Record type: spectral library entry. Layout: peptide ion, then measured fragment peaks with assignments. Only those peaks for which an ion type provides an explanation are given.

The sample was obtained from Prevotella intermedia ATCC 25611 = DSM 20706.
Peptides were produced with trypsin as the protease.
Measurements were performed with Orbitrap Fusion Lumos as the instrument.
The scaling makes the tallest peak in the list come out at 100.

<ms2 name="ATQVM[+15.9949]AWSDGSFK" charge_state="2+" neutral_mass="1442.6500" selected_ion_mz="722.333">
<mz>101.071 120.080 129.102 130.086 145.097 147.113 155.081 173.092 200.139 212.104 219.079 228.134 230.113 247.111 283.140 294.181 301.151 372.224 381.214 400.220 438.235 540.263 553.262 572.261 622.280 627.286 640.294 826.374 897.411 980.449 1044.448 1079.519 1143.514</mz>
<rel>56 26 31 17 14 37 36 23 10 14 8 14 20 14 86 23 56 8 10 18 60 8 27 13 10 39 87 76 100 78 77 53 54</rel>
<ann>"Q immonium" "F immonium" "y1-H2O" "y1-NH3" "a2" "y1" "b2-H2O" "b2" "QV-CO internal" "TQ-H2O internal" "M[+15.9949]A internal" "QV internal" "TQ internal" "VM[+15.9949] internal" "b3-H2O" "y2" "b3" "a4" "y3" "b4" "y4" "y10-CH4SO²⁺" "y5" "y10²⁺" "y6-H2O" "y11-H2O²⁺" "y6" "y7" "y8" "y9-CH4SO" "y9" "y10-CH4SO" "y10"</ann>
</ms2>
Estimated confidence: 99%

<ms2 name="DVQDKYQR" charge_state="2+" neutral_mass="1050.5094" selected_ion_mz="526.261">
<mz>84.044 84.080 101.071 112.087 175.118 187.107 215.102 244.092 244.129 303.177 343.160 410.208 410.702 419.213 458.186 466.239 468.747 517.254 517.749 594.333 692.336 709.359 820.392 837.417</mz>
<rel>3 9 24 3 14 100 21 12 3 9 6 39 42 21 5 29 24 3 12 34 4 53 22 52</rel>
<ann>"Q-NH3 immonium" "K-NH3 immonium" "Q immonium" "R-NH3 immonium" "y1" "a2" "b2" "QD internal" "DK internal" "y2" "b3" "y6-H2O²⁺" "y6-NH3²⁺" "y6²⁺" "b4" "y3" "y7²⁺" "parent-H2O²⁺" "parent-NH3²⁺" "y4" "y5-NH3" "y5" "y6-NH3" "y6"</ann>
</ms2>
Estimated confidence: 99%

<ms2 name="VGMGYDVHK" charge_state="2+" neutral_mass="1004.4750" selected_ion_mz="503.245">
<mz>84.080 104.052 110.071 129.102 130.086 136.075 147.112 157.097 266.160 284.172 383.240 498.265 718.353 849.390 906.414</mz>
<rel>23 100 77 87 33 25 39 36 42 68 26 21 100 27 100</rel>
<ann>"K-NH3 immonium" "M immonium" "H immonium" "a2" "y1-NH3" "Y immonium" "y1" "b2" "y2-H2O" "y2" "y3" "y4" "y6" "y7" "y8"</ann>
</ms2>
Estimated confidence: 99%

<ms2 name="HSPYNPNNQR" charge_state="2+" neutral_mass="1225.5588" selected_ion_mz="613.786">
<mz>110.071 136.075 175.119 197.103 225.098 501.741 604.782 611.290 628.316 742.359 905.423 1002.474 1089.504</mz>
<rel>51 6 25 17 73 8 24 6 22 13 7 100 22</rel>
<ann>"H immonium" "Y immonium" "y1" "a2" "b2" "y8²⁺" "parent-H2O²⁺" "y5-NH3" "y5" "y6" "y7" "y8" "y9"</ann>
</ms2>
Estimated confidence: 99%